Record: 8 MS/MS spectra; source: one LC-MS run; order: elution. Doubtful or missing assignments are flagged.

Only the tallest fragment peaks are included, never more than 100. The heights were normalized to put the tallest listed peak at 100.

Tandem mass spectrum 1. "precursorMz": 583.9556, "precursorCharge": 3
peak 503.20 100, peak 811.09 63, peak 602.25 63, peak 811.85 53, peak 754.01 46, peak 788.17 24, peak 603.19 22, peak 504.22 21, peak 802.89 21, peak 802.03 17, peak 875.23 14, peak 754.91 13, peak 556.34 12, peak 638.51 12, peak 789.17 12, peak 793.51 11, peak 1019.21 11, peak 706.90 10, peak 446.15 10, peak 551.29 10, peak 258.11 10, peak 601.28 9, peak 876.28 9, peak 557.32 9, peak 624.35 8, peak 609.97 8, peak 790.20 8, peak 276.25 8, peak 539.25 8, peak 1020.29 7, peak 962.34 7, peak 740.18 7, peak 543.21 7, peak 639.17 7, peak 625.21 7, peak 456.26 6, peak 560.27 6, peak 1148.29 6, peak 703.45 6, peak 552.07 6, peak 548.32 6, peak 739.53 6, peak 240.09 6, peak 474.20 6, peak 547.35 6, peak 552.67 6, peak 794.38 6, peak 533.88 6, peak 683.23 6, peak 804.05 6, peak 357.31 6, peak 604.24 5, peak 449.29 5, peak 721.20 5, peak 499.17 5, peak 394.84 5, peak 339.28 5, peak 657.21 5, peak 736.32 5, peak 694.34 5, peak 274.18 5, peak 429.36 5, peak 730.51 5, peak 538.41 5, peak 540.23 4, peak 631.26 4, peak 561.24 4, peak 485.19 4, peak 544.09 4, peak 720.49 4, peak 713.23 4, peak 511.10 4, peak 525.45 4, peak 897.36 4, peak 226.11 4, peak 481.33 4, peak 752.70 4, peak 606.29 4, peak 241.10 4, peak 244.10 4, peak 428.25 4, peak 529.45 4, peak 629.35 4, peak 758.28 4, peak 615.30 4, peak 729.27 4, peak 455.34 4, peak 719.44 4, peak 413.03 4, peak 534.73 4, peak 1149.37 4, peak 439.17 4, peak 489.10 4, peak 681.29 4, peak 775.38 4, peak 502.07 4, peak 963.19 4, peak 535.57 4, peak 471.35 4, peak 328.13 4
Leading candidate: KN(deam)TEKEGSSWVGGIEK
Match confidence: 95%
Also possible: none in contention
Bonds covered: 7 of 15; Neutral mass: 1748.845 Da
Fragment annotation: 503.20 y(5), 811.09 y(15)++, 602.25 y(6), 754.01 y(14)++, 788.17 y(7) or b(7), 603.19 y(6) isotope, 504.22 y(5) isotope, 802.03 b(15)++ or y(15)-H2O++, 875.23 b(8) or y(8), 638.51 y(12)++, 793.51 b(15)-H2O++, 1019.21 y(10), 446.15 y(4), 258.11 y(2)-H2O, 624.35 b(11)++, 1020.29 y(10) isotope, 474.20 b(4), 244.10 b(2)

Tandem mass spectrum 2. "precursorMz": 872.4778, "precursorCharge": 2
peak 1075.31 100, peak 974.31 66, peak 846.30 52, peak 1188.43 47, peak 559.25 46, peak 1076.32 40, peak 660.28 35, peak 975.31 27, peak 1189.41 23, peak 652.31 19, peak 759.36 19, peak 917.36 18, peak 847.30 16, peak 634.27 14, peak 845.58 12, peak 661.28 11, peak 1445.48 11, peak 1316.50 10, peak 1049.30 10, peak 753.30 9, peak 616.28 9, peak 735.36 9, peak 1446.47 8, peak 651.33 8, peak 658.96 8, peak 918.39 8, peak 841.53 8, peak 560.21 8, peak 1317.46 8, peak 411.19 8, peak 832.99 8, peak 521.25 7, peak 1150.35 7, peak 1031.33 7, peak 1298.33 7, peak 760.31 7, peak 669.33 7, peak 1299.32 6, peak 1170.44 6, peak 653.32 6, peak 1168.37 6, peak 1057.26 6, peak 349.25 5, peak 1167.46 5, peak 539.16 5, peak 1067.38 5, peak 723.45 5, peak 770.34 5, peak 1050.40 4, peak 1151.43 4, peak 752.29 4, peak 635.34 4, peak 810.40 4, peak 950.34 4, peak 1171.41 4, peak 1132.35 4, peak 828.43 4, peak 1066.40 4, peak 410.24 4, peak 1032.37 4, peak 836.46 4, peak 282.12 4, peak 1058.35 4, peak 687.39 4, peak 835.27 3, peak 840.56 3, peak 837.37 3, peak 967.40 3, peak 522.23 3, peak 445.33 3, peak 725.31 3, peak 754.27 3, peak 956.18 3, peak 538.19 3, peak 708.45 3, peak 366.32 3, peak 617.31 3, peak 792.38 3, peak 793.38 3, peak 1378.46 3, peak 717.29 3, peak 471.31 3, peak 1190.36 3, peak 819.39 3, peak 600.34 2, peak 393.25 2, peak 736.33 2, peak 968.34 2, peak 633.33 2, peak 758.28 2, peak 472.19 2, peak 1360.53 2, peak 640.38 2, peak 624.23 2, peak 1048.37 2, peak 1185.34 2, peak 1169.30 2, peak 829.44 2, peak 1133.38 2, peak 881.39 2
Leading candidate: none found
Neutral mass: 1742.941 Da

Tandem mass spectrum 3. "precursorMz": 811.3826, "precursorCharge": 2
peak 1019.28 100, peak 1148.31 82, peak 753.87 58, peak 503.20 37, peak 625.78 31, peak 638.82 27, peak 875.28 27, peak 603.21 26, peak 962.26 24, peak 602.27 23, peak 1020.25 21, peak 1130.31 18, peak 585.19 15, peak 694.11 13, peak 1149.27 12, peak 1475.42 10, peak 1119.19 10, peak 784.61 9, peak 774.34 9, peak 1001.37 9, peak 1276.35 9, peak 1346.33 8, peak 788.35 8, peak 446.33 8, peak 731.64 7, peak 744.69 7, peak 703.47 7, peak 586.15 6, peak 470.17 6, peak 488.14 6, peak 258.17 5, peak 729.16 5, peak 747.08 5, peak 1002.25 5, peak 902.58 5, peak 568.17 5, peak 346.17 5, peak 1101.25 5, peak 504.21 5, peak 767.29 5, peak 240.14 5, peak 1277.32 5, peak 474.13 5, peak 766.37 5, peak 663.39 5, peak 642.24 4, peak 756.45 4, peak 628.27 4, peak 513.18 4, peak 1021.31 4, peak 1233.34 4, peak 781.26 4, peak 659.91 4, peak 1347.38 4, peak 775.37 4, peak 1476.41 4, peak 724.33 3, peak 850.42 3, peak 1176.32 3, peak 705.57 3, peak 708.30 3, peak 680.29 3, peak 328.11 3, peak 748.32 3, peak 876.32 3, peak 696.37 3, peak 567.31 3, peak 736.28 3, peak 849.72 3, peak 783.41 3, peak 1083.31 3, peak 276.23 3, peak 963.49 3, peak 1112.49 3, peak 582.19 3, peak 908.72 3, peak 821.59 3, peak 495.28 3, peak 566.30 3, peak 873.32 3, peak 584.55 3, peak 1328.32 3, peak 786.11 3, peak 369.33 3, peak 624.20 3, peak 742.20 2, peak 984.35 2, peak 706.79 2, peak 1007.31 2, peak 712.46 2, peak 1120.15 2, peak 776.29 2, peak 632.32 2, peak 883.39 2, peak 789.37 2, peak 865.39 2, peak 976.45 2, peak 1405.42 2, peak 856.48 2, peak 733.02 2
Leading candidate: N(deam)TEKEGSSWVGGIEK
Match confidence: 99%
Also possible: none in contention
Bonds covered: 14 of 14; Neutral mass: 1620.751 Da
Fragment annotation: 1019.28 y(10), 1148.31 y(11), 753.87 y(14)++, 503.20 y(5), 638.82 y(12)++, 875.28 y(8), 603.21 b(5), 962.26 y(9), 602.27 y(6), 1130.31 y(11)-H2O, 585.19 b(5)-H2O or y(6)-NH3, 694.11 y(13)-H2O++, 1149.27 y(11) isotope, 1475.42 b(14), 1119.19 b(10), 1001.37 y(10)-H2O, 1276.35 y(12), 1346.33 b(13), 788.35 y(7), 729.16 b(7)-H2O, 747.08 b(7), 1101.25 b(10)-H2O, 504.21 y(5) isotope, 1277.32 y(12) isotope, 474.13 b(4), 1233.34 b(12), 1347.38 b(13) isotope, 1476.41 b(14) isotope, 1176.32 b(11), 876.32 y(8) isotope, 1120.15 b(10) isotope, 789.37 y(7) isotope, 1405.42 y(13)

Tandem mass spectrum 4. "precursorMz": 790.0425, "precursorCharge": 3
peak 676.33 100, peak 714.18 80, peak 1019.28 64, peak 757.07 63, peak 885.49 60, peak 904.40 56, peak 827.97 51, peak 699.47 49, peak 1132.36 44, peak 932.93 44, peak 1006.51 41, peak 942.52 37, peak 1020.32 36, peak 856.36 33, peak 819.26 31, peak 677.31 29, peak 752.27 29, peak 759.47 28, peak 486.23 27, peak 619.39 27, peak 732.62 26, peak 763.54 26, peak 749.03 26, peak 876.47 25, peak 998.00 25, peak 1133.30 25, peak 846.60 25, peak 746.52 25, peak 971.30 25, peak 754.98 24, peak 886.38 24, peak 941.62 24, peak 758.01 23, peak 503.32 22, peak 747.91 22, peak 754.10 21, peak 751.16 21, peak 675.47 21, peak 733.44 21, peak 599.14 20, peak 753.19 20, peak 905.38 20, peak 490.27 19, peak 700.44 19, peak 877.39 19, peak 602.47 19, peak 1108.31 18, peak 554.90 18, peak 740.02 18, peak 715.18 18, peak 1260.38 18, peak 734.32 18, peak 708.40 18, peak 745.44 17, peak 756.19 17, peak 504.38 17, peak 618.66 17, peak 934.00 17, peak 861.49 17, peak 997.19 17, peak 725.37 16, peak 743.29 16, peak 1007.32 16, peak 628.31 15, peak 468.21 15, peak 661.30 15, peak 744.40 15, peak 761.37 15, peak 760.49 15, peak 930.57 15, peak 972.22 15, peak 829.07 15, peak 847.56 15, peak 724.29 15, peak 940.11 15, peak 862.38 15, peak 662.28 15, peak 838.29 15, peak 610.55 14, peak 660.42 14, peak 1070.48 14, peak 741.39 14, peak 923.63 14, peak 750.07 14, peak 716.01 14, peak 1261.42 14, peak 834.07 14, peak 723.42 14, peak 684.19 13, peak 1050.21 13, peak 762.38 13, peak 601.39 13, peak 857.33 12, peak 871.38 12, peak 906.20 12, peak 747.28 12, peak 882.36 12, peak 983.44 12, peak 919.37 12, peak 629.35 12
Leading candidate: IDKELDAAN(deam)HQLDEVGEEVSR
Match confidence: 95%
Also possible: none in contention
Bonds covered: 12 of 20; Neutral mass: 2367.106 Da
Fragment annotation: 676.33 y(6), 714.18 b(6) or y(19)+++, 1019.28 y(9), 757.07 y(13)++, 885.49 y(16)++, 904.40 y(8), 827.97 y(15)++, 699.47 y(12)++, 1132.36 y(10), 1006.51 y(18)++, 1020.32 y(9) isotope, 856.36 b(8), 677.31 y(6) isotope, 486.23 b(4) or b(9)++, 1133.30 y(10) isotope, 971.30 b(9), 675.47 b(12)++, 599.14 b(5), 905.38 y(8) isotope, 490.27 y(4), 554.90 b(10)++, 468.21 b(4)-H2O, 972.22 b(9) isotope, 940.11 b(17)++, 1070.48 y(19)++, 857.33 b(8) isotope

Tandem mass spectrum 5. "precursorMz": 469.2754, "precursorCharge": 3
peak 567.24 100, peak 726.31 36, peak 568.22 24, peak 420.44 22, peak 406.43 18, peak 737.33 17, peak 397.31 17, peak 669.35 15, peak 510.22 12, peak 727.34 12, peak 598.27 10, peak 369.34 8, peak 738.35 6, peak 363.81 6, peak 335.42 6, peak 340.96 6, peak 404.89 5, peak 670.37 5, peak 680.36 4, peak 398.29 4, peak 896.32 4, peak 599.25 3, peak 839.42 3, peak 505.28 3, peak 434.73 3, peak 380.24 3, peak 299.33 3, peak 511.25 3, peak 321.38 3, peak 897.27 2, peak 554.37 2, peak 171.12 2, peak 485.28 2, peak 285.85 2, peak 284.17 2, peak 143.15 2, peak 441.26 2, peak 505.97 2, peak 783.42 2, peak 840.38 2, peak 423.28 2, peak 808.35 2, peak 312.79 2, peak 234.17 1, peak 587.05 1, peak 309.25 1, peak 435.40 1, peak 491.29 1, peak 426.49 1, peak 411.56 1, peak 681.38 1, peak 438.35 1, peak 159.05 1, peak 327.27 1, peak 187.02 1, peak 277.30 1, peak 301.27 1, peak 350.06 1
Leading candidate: (cam)-KIWLAGLGIYSK
Match confidence: 45%
Also possible: K(cam)IWLAGLGIYSK, probability 25%; something else, probability 30%
Neutral mass: 1404.804 Da
Fragment annotation (first sequence): 567.24 y(5), 726.31 b(6), 568.22 y(5) isotope, 420.44 b(7)++, 737.33 y(7), 397.31 y(3), 669.35 b(5), 510.22 y(4), 727.34 b(6) isotope, 598.27 b(4), 369.34 y(7)++, 738.35 y(7) isotope, 363.81 b(6)++, 404.89 y(8)++, 670.37 b(5) isotope, 680.36 y(6), 398.29 y(3) isotope, 896.32 b(8), 599.25 b(4) isotope, 839.42 b(7), 505.28 b(9)++, 511.25 y(4) isotope, 897.27 b(8) isotope, 554.37 y(10)++, 485.28 b(3), 840.38 b(7) isotope, 808.35 y(8), 681.38 y(6) isotope

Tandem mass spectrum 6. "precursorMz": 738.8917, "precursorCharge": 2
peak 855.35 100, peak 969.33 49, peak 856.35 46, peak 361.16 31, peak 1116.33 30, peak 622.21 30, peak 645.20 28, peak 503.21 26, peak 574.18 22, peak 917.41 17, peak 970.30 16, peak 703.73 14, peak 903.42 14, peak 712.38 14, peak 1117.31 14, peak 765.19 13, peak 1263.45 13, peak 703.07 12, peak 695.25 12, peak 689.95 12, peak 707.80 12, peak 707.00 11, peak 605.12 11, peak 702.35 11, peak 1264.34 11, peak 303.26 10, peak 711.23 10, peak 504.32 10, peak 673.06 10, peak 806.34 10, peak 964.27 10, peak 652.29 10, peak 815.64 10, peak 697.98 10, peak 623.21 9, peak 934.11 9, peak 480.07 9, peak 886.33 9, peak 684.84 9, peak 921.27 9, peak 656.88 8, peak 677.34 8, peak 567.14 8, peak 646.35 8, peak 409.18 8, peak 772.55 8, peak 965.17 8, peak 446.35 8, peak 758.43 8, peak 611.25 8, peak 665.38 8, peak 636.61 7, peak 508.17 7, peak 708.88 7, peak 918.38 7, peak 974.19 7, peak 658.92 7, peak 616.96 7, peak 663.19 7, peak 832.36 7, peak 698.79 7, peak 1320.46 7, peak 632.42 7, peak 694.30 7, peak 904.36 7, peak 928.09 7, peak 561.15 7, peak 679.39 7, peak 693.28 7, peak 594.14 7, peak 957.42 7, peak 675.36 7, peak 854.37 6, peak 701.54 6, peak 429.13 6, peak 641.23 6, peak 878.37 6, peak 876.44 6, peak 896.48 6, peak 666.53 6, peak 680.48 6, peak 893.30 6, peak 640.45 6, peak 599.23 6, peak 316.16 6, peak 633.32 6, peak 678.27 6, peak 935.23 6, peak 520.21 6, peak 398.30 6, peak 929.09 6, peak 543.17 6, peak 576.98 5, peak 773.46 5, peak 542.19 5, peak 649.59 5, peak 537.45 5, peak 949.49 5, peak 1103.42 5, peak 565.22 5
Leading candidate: (cam)-VGFFNPIAAGAEVK
Match confidence: 80%
Also possible: something else, probability 20%
Neutral mass: 1475.769 Da
Fragment annotation: 855.35 y(9), 969.33 y(10), 856.35 y(9) isotope, 361.16 b(3), 1116.33 y(11), 622.21 b(5), 645.20 y(7), 503.21 y(5), 574.18 y(6), 970.30 y(10) isotope, 903.42 b(8), 1117.31 y(11) isotope, 1263.45 y(12), 605.12 b(5)-NH3, 702.35 b(6)-NH3, 1264.34 y(12) isotope, 504.32 y(5) isotope, 623.21 b(5) isotope, 480.07 a(4), 886.33 b(8)-NH3, 646.35 y(7) isotope, 758.43 y(8), 508.17 b(4), 832.36 b(7), 1320.46 y(13), 904.36 b(8) isotope, 594.14 a(5), 957.42 b(9)-NH3, 429.13 y(4)-NH3

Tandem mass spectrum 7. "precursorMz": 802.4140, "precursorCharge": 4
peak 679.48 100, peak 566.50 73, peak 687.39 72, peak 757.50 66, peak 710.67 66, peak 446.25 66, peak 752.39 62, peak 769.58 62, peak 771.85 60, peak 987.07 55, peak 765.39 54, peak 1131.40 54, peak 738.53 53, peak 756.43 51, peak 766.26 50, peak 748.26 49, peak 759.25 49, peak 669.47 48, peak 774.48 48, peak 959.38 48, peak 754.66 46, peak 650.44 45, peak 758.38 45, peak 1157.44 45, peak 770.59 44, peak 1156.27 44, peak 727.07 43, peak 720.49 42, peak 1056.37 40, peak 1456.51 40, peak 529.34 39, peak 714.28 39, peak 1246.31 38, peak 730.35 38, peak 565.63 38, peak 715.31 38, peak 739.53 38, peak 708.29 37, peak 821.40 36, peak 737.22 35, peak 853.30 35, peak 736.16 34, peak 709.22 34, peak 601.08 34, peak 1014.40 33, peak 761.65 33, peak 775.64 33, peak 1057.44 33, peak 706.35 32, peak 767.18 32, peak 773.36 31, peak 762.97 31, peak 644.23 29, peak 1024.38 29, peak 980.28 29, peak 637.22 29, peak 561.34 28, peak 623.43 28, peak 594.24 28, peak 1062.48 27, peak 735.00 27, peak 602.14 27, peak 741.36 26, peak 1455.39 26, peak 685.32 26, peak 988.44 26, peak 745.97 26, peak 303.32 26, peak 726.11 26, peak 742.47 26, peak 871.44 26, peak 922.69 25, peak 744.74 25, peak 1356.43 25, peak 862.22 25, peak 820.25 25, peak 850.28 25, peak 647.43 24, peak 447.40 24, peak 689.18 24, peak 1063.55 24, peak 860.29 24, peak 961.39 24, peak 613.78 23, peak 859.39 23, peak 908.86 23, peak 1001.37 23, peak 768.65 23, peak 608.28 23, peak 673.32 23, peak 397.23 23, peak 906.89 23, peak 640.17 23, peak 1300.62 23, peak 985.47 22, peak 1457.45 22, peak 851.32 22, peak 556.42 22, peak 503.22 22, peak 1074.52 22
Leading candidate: no confident match
Neutral mass: 3205.627 Da

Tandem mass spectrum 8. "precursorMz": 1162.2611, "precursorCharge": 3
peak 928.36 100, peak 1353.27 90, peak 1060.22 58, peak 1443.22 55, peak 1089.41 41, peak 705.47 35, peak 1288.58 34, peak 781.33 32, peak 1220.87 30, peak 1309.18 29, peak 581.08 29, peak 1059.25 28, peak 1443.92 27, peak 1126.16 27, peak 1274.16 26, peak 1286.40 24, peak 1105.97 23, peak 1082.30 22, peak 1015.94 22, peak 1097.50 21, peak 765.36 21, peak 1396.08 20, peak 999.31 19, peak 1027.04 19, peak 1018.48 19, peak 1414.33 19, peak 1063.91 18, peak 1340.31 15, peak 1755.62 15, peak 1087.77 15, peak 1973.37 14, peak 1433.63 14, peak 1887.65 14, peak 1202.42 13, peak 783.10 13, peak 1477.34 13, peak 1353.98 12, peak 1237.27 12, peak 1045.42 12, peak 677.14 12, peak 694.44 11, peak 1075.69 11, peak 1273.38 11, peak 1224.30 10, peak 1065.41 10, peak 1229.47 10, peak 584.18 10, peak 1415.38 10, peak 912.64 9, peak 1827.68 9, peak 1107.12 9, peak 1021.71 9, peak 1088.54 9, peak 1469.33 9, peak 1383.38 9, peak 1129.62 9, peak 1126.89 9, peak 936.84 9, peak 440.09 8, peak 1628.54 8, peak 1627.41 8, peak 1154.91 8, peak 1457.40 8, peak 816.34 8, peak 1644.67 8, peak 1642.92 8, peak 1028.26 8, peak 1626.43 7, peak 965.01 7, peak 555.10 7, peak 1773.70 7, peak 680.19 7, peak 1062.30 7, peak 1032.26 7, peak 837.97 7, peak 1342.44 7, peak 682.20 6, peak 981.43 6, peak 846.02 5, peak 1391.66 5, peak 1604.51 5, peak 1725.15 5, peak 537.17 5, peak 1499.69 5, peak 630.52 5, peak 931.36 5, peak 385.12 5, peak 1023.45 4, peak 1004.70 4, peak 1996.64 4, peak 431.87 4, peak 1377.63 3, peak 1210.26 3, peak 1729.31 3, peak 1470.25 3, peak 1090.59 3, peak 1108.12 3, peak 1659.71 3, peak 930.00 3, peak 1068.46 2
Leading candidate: SQGLVESDTQALGQLVEQITLTLMFSLDYQR picked at isotope +1
Match confidence: 70%
Also possible: something else, probability 30%
Neutral mass: 3483.761 Da (M+1 peak)
Fragment annotation: 928.36 y(7), 1443.22 b(27)-H2O++, 781.33 y(6), 581.08 y(4), 1059.25 y(8), 1286.40 b(13), 1105.97 b(21)++, 1396.08 b(26)++, 999.31 b(19)++, 1414.33 b(14), 1755.62 b(17), 1045.42 b(10), 677.14 y(5)-NH3, 1273.38 y(10), 1229.47 b(12), 1415.38 b(14) isotope, 816.34 b(8)

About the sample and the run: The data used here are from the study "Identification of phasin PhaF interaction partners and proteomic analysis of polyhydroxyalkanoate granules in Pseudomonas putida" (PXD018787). Sample species: Pseudomonas putida KT2440. Conditions of this sample: strain: KT2440; material: soluble cell lysate, Ni-Sepharose eluate; treatment: His6-PhaF bait pull-down; medium: M63 nitrogen-limited minimal medium with 15 mM sodium octanoate; time: 24 hours; extract: Ni-Sepharose affinity elution. Digestion of the proteins employed trypsin. The instrument in this experiment was LTQ Orbitrap Velos; ions were fragmented by CID. Fragment tolerance: 0.5 m/z.